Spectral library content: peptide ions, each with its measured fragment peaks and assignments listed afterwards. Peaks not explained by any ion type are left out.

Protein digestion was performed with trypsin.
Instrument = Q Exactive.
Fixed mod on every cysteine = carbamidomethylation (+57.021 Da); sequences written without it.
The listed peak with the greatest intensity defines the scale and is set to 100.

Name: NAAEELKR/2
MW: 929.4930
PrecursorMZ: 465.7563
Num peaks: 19
101.108 6 imm. K
102.055 10 imm. E
112.088 4 imm. R-NH3
158.093 71 a2+
169.061 5 b2-NH3+
175.120 61 y1+
186.088 37 b2+
239.115 4 b3-H2O+
240.098 11 b3-NH3+
257.126 5 b3+
264.169 6 y4-H2O++
303.216 9 y2+
371.231 6 internal-ELK
416.302 15 y3+
545.341 36 y4+
656.376 9 y5-H2O+
674.381 77 y5+
745.424 100 y6+
816.457 12 y7+
Est. probability: 0.99